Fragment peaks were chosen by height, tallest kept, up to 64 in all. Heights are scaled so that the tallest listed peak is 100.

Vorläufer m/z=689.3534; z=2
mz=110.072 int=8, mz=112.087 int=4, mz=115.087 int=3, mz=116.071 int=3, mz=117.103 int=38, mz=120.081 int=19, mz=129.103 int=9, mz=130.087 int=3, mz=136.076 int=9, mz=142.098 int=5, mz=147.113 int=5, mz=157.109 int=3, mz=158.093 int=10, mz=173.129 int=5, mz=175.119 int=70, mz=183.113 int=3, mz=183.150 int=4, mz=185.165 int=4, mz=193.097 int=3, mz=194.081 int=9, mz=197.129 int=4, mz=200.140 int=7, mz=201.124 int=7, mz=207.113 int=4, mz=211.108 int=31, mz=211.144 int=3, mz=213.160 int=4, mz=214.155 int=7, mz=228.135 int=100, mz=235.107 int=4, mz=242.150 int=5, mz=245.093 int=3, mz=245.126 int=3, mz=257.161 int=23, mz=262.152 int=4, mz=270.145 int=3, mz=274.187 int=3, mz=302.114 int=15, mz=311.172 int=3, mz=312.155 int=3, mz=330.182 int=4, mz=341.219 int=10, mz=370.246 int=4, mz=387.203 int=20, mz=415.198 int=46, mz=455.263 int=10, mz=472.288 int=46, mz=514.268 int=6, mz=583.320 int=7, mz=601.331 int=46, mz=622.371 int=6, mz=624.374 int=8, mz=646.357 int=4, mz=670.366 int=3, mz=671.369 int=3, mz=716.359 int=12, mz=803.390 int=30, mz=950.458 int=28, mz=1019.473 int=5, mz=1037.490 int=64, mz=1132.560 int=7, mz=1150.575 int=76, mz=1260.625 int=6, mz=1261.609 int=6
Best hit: VQLSFSDEPLSR, 99%
Mods: none | Formula: C60H96N16O21 | Monoisotopic mass: 1376.6936 Da | Precursor error: -1.0 ppm | Share of listed intensity explained: 71% | Bond coverage: 9 of 11 | Order taken from the database: V1-Q2, P9-L10
Ions assigned:
mz=110.072 int=8 [?], mz=112.087 int=4 [immonium R-17], mz=115.087 int=3 [?], mz=116.071 int=3 [?], mz=117.103 int=38 [?], mz=120.081 int=19 [immonium F], mz=129.103 int=9 [?], mz=130.087 int=3 [?], mz=136.076 int=9 [?], mz=142.098 int=5 [?], mz=147.113 int=5 [?], mz=157.109 int=3 [y(1)-18], mz=158.093 int=10 [y(1)-17], mz=173.129 int=5 [int LS-28], mz=175.119 int=70 [y(1)], mz=183.113 int=3 [int LS-18], mz=183.150 int=4 [int PL-28], mz=185.165 int=4 [?], mz=193.097 int=3 [?], mz=194.081 int=9 [?], mz=197.129 int=4 [?], mz=200.140 int=7 [a(2)], mz=201.124 int=7 [int LS], mz=207.113 int=4 [int SF-28], mz=211.108 int=31 [b(2)-17], mz=211.144 int=3 [int PL], mz=213.160 int=4 [?], mz=214.155 int=7 [int QL-28], mz=228.135 int=100 [b(2)], mz=235.107 int=4 [int SF], mz=242.150 int=5 [int QL], mz=245.093 int=3 [?], mz=245.126 int=3 [y(2)-17], mz=257.161 int=23 [?], mz=262.152 int=4 [y(2)], mz=270.145 int=3 [?], mz=274.187 int=3 [?], mz=302.114 int=15 [?], mz=311.172 int=3 [?], mz=312.155 int=3 [?], mz=330.182 int=4 [?], mz=341.219 int=10 [b(3)], mz=370.246 int=4 [?], mz=387.203 int=20 [?], mz=415.198 int=46 [?], mz=455.263 int=10 [y(4)-17], mz=472.288 int=46 [y(4)], mz=514.268 int=6 [?], mz=583.320 int=7 [y(5)-18], mz=601.331 int=46 [y(5)], mz=622.371 int=6 [?], mz=624.374 int=8 [?], mz=646.357 int=4 [?], mz=670.366 int=3 [?], mz=671.369 int=3 [?], mz=716.359 int=12 [y(6)], mz=803.390 int=30 [y(7)], mz=950.458 int=28 [y(8)], mz=1019.473 int=5 [y(9)-18], mz=1037.490 int=64 [y(9)], mz=1132.560 int=7 [y(10)-18], mz=1150.575 int=76 [y(10)], mz=1260.625 int=6 [y(11)-18], mz=1261.609 int=6 [y(11)-17]

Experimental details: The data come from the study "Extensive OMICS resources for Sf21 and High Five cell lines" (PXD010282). Species listed for the study: Spodoptera frugiperda and Trichoplusia ni. The sample: strain: Sf21; material: cells; extract: tryptic peptides, high pH reversed-phase prefractionated; method: MaxQuant Andromeda peak list, HCD FTMS. The digest was prepared with trypsin. These are deconvoluted peaks, so an ion of higher charge, the precursor included, can appear at its 1+ m/z.